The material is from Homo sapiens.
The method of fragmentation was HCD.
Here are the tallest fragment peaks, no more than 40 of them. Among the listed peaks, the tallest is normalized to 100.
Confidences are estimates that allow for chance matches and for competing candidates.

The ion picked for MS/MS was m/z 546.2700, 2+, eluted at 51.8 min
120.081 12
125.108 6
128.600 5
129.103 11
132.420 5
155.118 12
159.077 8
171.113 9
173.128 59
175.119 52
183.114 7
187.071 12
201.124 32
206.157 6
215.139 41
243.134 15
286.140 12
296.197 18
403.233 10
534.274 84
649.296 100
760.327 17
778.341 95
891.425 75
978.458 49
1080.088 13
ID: LSLEDMLN[+0.9840]R (90%)
PTMs: deamidation on N8
Elemental formula: C45H78N12O17S
Mass error: -6.8 ppm
Explained intensity: 85%
Protein match: Ribokinase (RBKS, Q9H477)
Species: Homo sapiens
Precursor neutral mass: 1090.525 Da
Order taken from the database: L7-N8
Annotated peaks:
120.081 12 ?
125.108 6 ?
128.600 5 ?
129.103 11 ?
132.420 5 ?
155.118 12 ?
159.077 8 ?
171.113 9 ?
173.128 59 a2
175.119 52 y1
183.114 7 b2-H2O
187.071 12 ?
201.124 32 b2
206.157 6 ?
215.139 41 LE-CO internal
243.134 15 LE internal
286.140 12 ?
296.197 18 b3-H2O
403.233 10 y3
534.274 84 y4
649.296 100 y5
760.327 17 y6-H2O
778.341 95 y6
891.425 75 y7
978.458 49 y8
1080.088 13 ?